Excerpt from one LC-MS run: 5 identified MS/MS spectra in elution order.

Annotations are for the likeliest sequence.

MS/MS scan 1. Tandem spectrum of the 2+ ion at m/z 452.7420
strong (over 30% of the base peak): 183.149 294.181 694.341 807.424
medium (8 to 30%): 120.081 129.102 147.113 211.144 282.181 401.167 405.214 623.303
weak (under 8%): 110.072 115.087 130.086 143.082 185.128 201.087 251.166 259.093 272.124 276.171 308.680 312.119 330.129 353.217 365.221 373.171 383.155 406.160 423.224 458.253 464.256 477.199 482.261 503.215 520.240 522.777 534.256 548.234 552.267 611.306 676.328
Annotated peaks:
mz,ion
115.087,internal AA-CO
120.081,imm F
129.102,y1-H2O
130.086,y1-NH3
143.082,internal AA
147.113,y1
183.149,a2
185.128,internal IA
201.087,internal AE
211.144,b2
259.093,internal EE
272.124,internal AAE
276.171,y2-H2O
282.181,b3
294.181,y2
312.119,internal AEE-H2O
330.129,internal AEE
353.217,b4
401.167,internal AAEE
405.214,y3-H2O
406.160,internal EEF
423.224,y3
464.256,b5-H2O
477.199,internal AEEF
482.261,b5
534.256,y4-H2O
552.267,y4
611.306,b6
623.303,y5
676.328,y6-H2O
694.341,y6
807.424,y7
Leading candidate: PIAAEEFK
Match probability: 99%
Modified residues: none | Protein: NAD-capped RNA hydrolase NUDT12 (NUDT12, Q9BQG2)

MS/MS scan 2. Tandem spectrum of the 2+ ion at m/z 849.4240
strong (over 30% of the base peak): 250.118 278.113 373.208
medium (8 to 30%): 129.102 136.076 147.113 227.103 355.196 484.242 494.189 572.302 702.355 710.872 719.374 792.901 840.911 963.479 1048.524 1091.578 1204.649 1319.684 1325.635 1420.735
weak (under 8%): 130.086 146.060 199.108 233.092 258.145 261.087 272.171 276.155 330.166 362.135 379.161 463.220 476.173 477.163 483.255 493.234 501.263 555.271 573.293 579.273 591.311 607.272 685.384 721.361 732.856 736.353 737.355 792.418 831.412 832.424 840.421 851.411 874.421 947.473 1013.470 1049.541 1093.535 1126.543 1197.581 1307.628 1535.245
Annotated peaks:
mz,ion
129.102,y1-H2O
130.086,y1-NH3
136.076,imm Y
147.113,y1
199.108,internal PE-CO
227.103,internal PE
250.118,a2
258.145,y2-H2O
261.087,b2-NH3
276.155,y2
278.113,b2
330.166,internal TDI
355.196,y3-H2O
362.135,b3-NH3
373.208,y3
379.161,b3
463.220,internal DYLA
476.173,b4-H2O
477.163,b4-NH3
483.255,y4-H2O
484.242,y4-NH3
494.189,b4
501.263,y4
555.271,y5-NH3
572.302,y5
579.273,a5
607.272,b5
685.384,y6
702.355,y12-NH3 2+
710.872,y12 2+
840.421,precursor-H2O 2+
840.911,precursor-NH3 2+
963.479,y8
1091.578,y9
1126.543,b9
1197.581,b10
1204.649,y10
1307.628,b11-H2O
1319.684,y11
1325.635,b11
1420.735,y12
Leading candidate: NYTDIKDYLAQPEK
Match probability: 99%
Modified residues: none | Protein: NAD-capped RNA hydrolase NUDT12 (NUDT12, Q9BQG2)

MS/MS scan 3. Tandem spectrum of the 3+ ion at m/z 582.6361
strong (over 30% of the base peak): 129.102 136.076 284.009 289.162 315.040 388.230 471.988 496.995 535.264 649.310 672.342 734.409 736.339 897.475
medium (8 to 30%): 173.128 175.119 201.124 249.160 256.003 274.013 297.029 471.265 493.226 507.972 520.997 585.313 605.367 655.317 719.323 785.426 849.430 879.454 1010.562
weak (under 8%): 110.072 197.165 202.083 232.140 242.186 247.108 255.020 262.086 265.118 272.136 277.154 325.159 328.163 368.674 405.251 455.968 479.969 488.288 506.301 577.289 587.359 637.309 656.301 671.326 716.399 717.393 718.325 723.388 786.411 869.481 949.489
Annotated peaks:
mz,ion
136.076,imm Y
173.128,internal TV-CO
175.119,y1
201.124,internal TV
202.083,internal SN
232.140,y2
242.186,b2
247.108,internal YT-H2O
249.160,internal LY-CO
262.086,internal NM(ox)
265.118,internal YT
272.136,y3-NH3
277.154,internal LY
289.162,y3
325.159,y6 2+
368.674,y7 2+
388.230,y4
405.251,b3
471.265,y5-CH4SO
488.288,b4-H2O
493.226,internal YTVE
506.301,b4
535.264,y5
585.313,y6-CH4SO
587.359,b5-H2O
605.367,b5
649.310,y6
671.326,y12 2+
672.342,y7-CH4SO
716.399,b6-H2O
718.325,y7-H2O
734.409,b6
736.339,y7
785.426,y8-CH4SO
849.430,y8
869.481,a7
879.454,b7-H2O
897.475,b7
1010.562,b8
Leading candidate: KLYTVEYLSNM(ox)VGGR
Match probability: 99%
Modified residues: oxidation on M11 | Protein: Bleomycin hydrolase (BLMH, Q13867)

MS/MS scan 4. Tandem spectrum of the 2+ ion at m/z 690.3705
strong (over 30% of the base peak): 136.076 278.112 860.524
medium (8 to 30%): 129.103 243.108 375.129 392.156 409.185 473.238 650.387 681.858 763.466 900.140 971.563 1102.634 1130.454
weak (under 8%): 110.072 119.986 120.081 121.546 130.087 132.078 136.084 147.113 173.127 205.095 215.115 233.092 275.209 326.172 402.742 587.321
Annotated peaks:
mz,ion
120.081,imm F
129.103,y1-H2O
130.087,y1-NH3
136.076,imm Y
147.113,y1
215.115,internal NQ-CO
243.108,internal NQ
275.209,y2
278.112,b2
326.172,internal PID
375.129,b3-NH3
392.156,b3
473.238,internal PIDF
650.387,y5
681.858,precursor-NH3 2+
763.466,y6
860.524,y7
971.563,y8-NH3
1102.634,y9
Leading candidate: YNNQPIDFLKK
Match probability: 99%
Modified residues: none | Protein: Bleomycin hydrolase (BLMH, Q13867)

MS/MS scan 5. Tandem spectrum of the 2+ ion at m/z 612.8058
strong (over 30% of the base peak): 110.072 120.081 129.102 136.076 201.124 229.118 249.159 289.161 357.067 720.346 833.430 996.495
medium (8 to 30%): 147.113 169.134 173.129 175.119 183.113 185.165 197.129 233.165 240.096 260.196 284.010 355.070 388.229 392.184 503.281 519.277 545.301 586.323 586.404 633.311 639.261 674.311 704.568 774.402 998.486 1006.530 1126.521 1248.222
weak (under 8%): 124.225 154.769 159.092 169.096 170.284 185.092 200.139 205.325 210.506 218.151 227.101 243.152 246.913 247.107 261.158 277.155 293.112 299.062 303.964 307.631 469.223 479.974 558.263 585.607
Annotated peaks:
mz,ion
136.076,imm Y
175.119,y1
201.124,a2
229.118,b2
249.159,internal YL-CO
277.155,internal YL
289.161,y3
293.112,internal EY
388.229,y4
392.184,b3
519.277,y5
633.311,y6
720.346,y7
833.430,y8
996.495,y9
Leading candidate: VEYLSNMVGGR
Match probability: 99%
Modified residues: none | Protein: Bleomycin hydrolase (BLMH, Q13867)

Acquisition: The material is from Homo sapiens. The data were collected using HCD fragmentation.